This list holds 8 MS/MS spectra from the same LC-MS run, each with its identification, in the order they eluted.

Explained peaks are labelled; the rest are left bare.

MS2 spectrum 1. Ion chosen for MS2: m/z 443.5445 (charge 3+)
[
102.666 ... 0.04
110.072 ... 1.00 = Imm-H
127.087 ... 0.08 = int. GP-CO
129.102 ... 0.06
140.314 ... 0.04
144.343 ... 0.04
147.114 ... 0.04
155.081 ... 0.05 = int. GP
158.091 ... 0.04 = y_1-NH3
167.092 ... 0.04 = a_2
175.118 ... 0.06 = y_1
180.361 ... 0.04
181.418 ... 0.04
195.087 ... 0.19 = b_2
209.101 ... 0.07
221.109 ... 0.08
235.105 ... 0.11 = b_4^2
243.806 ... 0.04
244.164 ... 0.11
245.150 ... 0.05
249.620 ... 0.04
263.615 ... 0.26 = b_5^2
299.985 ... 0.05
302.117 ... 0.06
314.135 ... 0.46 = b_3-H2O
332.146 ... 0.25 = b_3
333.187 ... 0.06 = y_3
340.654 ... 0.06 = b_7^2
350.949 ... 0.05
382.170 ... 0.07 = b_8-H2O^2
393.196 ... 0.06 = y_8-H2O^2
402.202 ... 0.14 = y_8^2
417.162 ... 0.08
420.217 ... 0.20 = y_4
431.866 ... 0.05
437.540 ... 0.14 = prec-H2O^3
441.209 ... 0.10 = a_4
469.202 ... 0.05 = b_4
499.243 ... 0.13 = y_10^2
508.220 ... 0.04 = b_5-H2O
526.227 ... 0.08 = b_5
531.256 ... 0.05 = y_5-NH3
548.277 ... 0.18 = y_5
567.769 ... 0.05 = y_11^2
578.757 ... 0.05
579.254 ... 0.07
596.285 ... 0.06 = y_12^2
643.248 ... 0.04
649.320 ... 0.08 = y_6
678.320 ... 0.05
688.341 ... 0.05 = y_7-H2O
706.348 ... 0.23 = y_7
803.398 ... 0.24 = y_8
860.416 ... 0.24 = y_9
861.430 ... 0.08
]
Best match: HGHHGPGTQSASR
Conf.: confident, 99%
Competing matches: none found
Modified residues: none; Theoretical neutral mass: 1327.6130 Da; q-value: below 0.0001

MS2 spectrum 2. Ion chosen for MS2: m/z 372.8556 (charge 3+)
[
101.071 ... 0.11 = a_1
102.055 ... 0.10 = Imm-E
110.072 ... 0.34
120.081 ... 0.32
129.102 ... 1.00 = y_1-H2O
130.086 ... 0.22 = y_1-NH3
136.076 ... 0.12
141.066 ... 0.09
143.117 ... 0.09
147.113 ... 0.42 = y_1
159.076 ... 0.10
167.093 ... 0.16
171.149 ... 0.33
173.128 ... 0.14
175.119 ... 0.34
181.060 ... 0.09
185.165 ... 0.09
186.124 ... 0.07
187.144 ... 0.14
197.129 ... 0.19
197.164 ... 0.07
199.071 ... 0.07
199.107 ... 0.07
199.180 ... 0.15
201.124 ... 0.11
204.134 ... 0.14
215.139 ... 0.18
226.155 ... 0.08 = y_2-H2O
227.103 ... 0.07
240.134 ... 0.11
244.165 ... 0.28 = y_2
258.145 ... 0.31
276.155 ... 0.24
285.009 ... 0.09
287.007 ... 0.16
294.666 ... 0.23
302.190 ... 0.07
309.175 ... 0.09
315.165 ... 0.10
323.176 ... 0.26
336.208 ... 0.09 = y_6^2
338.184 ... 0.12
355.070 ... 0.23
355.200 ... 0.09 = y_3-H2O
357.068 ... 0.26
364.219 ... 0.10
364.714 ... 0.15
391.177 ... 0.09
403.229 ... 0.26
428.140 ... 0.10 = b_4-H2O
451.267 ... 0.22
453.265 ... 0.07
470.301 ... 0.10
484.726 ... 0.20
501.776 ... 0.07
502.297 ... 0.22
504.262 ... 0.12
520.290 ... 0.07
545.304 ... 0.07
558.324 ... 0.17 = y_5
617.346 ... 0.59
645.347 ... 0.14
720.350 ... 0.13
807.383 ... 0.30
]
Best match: QDSDLGKEPK
Conf.: probable, 90%
Competing matches: none found
Modified residues: none; Theoretical neutral mass: 1115.5459 Da; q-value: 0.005

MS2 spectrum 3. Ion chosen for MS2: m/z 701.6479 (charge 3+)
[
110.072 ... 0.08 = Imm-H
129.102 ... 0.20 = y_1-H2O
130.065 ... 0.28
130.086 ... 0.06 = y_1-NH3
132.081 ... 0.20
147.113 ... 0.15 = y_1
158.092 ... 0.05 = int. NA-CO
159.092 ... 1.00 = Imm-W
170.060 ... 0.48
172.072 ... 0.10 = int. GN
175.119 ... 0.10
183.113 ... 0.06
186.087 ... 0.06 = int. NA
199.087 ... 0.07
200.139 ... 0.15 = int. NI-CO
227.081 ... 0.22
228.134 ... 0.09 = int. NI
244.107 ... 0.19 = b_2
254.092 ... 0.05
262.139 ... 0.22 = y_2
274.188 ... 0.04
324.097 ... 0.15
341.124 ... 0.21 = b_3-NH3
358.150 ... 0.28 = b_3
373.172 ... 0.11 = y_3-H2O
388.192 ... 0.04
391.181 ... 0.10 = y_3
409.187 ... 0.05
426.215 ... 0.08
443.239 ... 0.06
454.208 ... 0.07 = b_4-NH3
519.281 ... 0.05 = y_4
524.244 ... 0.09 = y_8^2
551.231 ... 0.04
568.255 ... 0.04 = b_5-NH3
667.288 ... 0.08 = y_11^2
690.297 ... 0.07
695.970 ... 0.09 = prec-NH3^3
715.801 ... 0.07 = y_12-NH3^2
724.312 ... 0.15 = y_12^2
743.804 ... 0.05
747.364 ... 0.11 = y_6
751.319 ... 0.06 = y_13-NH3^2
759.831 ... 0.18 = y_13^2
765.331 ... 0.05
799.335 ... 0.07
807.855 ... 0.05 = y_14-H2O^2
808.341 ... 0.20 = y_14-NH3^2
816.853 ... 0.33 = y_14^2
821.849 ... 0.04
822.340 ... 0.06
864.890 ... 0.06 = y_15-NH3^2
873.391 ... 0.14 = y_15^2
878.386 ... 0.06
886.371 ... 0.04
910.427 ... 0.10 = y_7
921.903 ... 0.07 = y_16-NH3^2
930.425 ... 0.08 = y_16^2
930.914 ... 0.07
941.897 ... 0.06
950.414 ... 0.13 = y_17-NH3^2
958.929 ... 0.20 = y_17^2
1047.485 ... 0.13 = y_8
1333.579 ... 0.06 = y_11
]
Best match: WGNINANGNDHYNNKEDK
Conf.: confident, 99%
Competing matches: none found
Modified residues: none; Theoretical neutral mass: 2101.9202 Da; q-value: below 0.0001

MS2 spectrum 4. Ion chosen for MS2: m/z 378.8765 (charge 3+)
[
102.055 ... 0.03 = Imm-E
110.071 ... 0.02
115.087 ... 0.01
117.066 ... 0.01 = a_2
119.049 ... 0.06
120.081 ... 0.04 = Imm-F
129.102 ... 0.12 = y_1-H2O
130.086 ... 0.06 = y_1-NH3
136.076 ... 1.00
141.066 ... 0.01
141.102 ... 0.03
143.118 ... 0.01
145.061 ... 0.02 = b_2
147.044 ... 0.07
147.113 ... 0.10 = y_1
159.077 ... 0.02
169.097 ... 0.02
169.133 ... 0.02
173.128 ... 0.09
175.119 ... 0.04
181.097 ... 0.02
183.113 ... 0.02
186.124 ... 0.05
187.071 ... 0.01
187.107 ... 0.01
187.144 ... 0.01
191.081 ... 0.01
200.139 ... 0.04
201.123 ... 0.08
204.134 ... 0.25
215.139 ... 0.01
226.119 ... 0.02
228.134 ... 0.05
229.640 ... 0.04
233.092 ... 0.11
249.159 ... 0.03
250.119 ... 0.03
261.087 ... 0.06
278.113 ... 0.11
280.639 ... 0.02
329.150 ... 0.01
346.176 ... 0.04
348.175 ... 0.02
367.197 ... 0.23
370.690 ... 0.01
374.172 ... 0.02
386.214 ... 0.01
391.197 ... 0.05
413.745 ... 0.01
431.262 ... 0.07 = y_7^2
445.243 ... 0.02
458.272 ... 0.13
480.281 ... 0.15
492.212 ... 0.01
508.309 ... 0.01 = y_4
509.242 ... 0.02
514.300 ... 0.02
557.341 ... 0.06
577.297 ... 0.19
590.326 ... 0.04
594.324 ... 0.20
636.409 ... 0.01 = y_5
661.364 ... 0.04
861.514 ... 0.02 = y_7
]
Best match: SGEPQKFTLK
Conf.: probable, 90%
Competing matches: none found
Modified residues: none; Theoretical neutral mass: 1133.6081 Da; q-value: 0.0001

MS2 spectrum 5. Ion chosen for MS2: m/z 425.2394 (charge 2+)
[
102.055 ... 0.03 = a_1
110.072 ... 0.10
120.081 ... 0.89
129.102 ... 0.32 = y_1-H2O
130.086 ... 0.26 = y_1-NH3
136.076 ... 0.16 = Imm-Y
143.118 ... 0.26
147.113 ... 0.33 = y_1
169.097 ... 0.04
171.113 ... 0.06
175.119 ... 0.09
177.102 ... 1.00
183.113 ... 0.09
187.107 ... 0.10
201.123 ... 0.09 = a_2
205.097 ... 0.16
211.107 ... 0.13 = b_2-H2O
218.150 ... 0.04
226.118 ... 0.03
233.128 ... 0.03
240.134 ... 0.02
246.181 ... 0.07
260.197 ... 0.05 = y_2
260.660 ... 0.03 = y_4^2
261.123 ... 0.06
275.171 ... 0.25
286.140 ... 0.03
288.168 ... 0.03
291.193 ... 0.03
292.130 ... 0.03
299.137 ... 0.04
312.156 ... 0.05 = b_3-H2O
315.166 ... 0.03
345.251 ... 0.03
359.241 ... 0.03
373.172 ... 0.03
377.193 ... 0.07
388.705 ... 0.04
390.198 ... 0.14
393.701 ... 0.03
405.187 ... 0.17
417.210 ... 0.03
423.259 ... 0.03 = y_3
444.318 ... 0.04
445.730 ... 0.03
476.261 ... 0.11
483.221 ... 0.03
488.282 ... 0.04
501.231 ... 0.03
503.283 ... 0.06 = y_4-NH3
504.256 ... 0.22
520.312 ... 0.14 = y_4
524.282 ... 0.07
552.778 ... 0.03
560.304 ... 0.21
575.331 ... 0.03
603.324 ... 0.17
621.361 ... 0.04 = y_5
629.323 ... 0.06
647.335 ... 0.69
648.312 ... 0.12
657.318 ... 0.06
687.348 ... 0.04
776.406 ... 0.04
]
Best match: EVTPYIK
Conf.: probable, 95%
Competing matches: none found
Modified residues: none; Theoretical neutral mass: 848.4644 Da; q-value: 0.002
Probable second peptide in the scan: GFSGLDGAK (2+), giving b_2 205.10, y_2 218.15, y_3 275.17, b_3 292.13, y_4 390.20, y_6 560.30, y_7 647.34

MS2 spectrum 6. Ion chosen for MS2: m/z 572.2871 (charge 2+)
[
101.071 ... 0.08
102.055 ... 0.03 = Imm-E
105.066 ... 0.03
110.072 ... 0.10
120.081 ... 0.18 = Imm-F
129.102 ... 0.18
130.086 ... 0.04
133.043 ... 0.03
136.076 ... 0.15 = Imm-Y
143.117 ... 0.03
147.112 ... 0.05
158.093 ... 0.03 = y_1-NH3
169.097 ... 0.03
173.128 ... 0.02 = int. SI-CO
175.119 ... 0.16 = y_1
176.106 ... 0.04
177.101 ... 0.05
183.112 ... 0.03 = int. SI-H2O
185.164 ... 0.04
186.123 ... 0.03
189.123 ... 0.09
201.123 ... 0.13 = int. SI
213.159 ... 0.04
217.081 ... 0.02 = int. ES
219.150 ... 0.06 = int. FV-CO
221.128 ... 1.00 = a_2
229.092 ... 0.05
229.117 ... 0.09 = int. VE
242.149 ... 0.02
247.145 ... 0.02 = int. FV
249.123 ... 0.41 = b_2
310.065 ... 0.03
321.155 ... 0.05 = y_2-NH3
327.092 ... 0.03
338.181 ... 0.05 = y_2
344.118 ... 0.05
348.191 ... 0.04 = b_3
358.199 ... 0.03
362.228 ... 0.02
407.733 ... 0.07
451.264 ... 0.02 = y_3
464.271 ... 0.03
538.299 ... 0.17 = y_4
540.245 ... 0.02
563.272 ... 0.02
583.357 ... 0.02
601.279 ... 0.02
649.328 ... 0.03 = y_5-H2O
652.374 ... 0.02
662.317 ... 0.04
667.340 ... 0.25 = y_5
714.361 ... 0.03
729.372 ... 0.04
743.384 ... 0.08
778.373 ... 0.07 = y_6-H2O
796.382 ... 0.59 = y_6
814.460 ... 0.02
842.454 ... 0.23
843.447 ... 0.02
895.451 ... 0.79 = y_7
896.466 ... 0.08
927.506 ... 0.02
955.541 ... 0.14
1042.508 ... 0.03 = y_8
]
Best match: TFVEESIYR
Conf.: confident, 99%
Competing matches: none found
Modified residues: none; Theoretical neutral mass: 1142.5608 Da; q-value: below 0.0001

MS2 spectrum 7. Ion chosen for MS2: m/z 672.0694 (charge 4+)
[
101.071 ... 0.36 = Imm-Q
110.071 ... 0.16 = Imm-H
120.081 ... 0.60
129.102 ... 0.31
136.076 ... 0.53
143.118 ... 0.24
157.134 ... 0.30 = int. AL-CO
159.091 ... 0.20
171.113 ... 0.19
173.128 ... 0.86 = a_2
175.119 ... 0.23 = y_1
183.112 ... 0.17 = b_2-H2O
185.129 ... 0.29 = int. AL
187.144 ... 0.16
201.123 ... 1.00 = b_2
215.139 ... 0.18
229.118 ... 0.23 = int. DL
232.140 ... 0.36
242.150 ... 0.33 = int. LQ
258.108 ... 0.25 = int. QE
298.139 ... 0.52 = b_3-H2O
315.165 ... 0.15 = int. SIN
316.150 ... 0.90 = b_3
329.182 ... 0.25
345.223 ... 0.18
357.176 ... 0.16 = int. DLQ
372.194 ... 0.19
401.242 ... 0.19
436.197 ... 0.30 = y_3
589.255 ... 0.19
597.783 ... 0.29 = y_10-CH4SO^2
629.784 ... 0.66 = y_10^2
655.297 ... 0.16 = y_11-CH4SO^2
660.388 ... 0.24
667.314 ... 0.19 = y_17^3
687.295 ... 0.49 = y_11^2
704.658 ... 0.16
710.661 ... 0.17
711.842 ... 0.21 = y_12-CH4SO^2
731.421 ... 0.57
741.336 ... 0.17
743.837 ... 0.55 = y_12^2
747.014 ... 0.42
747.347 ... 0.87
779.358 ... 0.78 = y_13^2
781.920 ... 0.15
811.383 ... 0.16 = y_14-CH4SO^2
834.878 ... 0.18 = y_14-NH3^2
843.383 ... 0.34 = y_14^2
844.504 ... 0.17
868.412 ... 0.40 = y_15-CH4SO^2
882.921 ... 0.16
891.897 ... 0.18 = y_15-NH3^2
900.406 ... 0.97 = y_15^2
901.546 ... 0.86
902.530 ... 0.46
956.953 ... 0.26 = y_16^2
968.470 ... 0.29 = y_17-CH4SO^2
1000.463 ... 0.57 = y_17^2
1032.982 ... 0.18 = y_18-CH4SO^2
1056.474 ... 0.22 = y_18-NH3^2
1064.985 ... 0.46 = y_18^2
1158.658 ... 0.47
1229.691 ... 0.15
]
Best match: LSDLQESINQALDHVRDAEDM(ox)NR
Conf.: confident, 99%
Competing matches: none found
Modified residues: oxidation on M21; Theoretical neutral mass: 2684.2460 Da; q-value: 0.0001

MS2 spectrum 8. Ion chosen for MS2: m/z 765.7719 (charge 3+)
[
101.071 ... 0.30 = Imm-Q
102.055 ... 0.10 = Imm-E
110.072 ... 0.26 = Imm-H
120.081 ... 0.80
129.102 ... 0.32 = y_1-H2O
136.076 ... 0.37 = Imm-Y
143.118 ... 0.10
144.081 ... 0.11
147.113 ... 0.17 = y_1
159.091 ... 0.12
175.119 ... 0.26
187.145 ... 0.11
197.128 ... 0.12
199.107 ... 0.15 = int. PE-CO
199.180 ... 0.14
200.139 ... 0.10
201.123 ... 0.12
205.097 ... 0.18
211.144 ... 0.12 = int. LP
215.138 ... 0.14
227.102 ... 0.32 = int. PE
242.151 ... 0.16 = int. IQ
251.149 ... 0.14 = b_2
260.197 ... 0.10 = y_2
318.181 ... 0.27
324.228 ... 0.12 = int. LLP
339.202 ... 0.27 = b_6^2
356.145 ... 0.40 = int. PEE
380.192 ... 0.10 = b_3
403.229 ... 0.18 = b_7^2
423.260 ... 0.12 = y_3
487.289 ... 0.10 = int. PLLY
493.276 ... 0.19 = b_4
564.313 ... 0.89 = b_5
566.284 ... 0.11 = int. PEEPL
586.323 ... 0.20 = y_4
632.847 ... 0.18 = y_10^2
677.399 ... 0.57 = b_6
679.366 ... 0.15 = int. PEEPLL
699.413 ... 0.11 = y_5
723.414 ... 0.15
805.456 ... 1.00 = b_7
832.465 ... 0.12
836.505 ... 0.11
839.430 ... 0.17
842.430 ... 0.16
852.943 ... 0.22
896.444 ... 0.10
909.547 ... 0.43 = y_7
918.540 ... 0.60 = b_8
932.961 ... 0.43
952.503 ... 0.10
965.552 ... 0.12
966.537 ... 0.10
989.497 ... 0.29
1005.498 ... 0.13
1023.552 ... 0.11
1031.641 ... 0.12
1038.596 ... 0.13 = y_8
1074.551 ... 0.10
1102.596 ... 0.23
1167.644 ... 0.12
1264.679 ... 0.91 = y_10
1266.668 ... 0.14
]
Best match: HLEIAIQLLPEEPLLYYLK
Conf.: confident, 99%
Competing matches: none found
Modified residues: none; Theoretical neutral mass: 2294.2926 Da; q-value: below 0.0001

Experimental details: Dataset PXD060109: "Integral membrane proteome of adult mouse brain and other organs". Source species: Mus musculus. Conditions of this sample: genotype: wild type; material: bladder; extract: integral membrane fraction (carbonate-extracted); time: adult. The proteins were cleaved with trypsin.